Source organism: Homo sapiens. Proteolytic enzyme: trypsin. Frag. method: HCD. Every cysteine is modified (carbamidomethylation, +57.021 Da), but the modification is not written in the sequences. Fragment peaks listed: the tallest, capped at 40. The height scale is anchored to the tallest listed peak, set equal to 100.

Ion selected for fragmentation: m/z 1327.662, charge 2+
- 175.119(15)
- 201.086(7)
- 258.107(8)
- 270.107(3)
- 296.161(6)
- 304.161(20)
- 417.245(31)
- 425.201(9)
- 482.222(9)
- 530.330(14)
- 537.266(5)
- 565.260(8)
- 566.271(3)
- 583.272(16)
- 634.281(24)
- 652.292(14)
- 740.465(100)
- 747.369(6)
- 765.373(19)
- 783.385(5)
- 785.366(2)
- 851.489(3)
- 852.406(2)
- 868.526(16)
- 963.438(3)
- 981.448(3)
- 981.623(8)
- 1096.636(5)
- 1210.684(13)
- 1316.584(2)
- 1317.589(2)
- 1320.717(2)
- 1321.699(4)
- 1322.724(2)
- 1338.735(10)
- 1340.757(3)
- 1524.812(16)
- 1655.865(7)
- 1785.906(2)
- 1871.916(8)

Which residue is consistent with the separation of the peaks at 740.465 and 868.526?
Observed difference: 128.061. Matching residue: glutamine (Q). Residue mass: 128.059.

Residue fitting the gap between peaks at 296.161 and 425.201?
Observed 129.040, residue mass 129.043, matched to glutamate (E).

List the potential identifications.
[Gln->pyro-Glu]-QIAEGTSISEMWQNDLQPLLIER
Match confidence: 0.99

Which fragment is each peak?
[(175.119, "y1"), (201.086, "internal AE"), (258.107, "internal AEG"), (296.161, "b3"), (304.161, "y2"), (417.245, "y3"), (425.201, "b4"), (482.222, "b5"), (530.330, "y4"), (565.260, "b6-H2O"), (583.272, "b6"), (652.292, "b7-H2O"), (740.465, "y6"), (765.373, "b8-H2O"), (783.385, "b8"), (851.489, "y7-NH3"), (852.406, "b9-H2O"), (868.526, "y7"), (981.448, "b10-H2O"), (1096.636, "y9"), (1210.684, "y10"), (1316.584, "b12"), (1317.589, "b12 M+1"), (1320.717, "y11-H2O"), (1321.699, "y11-NH3"), (1338.735, "y11"), (1524.812, "y12"), (1655.865, "y13"), (1871.916, "y15")]

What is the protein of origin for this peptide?
Glutaminyl-peptide cyclotransferase (QPCT, Q16769), residues 55 to 77.

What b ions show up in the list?
b3, b4, b5, b6, b8 and b12.

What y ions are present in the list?
y1, y2, y3, y4, y6, y7, y9, y10, y11, y12, y13 and y15.